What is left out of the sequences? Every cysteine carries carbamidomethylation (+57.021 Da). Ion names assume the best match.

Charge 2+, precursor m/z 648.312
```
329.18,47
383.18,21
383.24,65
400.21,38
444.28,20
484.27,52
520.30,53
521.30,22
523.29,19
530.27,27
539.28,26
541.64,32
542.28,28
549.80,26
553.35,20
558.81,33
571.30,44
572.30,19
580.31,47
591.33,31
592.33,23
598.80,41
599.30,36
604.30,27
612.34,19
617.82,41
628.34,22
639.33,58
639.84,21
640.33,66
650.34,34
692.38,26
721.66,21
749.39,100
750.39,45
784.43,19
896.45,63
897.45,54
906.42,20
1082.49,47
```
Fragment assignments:
749.39  y7
383.24  y3
896.45  y8
639.33  p-H2O++
520.30  y4
484.27  y9++
1082.49  y10
329.18  b3
750.39  y7 13C
598.80  y11++
400.21  b4
591.33  y5
604.30  b6
530.27  b5-NH3
692.38  y6
521.30  y4 13C
Best candidate: VNDAFGTAHRAH (confidence 99%)
Calculated monoisotopic mass: 1294.6167 Da; Explained intensity: 51%; Bond coverage: 9 of 11; Order not shown by the fragments: R10-H12

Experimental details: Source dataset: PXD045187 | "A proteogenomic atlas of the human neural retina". The sample was sourced from Homo sapiens. Conditions of this sample: material: neural retina; clinical group: healthy (no visual impairment). Proteins were digested with chymotrypsin. Spectra from timsTOF Pro 2. Fragments were measured at unit resolution, so match them within 0.5 m/z.